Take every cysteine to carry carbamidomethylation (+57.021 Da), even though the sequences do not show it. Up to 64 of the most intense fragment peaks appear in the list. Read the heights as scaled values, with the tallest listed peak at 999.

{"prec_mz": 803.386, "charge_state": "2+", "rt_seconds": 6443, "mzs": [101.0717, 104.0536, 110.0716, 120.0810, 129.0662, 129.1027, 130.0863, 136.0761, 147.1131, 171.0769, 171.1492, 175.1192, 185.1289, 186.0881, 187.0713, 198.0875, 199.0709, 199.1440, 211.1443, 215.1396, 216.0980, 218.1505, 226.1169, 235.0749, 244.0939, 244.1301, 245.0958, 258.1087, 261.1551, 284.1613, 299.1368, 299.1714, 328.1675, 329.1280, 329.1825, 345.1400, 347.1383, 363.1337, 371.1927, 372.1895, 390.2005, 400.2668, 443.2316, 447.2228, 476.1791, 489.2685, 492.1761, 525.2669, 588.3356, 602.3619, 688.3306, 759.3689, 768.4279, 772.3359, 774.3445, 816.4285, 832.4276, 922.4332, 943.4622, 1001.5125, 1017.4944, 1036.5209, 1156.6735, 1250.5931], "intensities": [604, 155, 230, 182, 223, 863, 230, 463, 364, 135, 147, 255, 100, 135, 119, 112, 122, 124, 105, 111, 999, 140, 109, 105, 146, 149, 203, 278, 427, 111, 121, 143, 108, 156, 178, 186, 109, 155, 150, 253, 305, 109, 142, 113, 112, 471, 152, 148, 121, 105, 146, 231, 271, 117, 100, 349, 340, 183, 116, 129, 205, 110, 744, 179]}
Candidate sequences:
  MSQELGQPM[Oxidation]VVENK	high, 90%
  M[Oxidation]SQELGQPMVVENK	very low, 10%
Mods: oxidation on M9
Chemical formula: C66H112N18O24S2
Organism: Bordetella bronchiseptica
Peak annotations (first sequence):
147.11  y1
261.16  y2
390.20  y3
489.27  y4
588.34  y5
832.43  y7
1017.49  y9
347.14  b3
476.18  b4
774.34  b7
129.10  y1-H2O
130.09  y1-NH3
244.13  y2-NH3
372.19  y3-H2O
768.43  y7-CH4SO
943.46  y8-NH3
329.13  b3-H2O
299.17  LGQ internal
345.14  SQE internal
371.19  QEL internal
443.23  PM[Oxidation]VV internal
101.07  immonium Q
104.05  immonium M

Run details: The specimen is from Bordetella bronchiseptica. The study examines how Bordetella species cope with copper excess. Bacteria grown in Stainer-Scholte medium with or without 2 mM CuSO4 were analysed by shotgun proteomics of soluble and insoluble fractions to find copper-induced proteins. Experimental condition: material: cells; medium: Stainer-Scholte medium. Cleavage enzyme: trypsin. Source instrument: Q Exactive.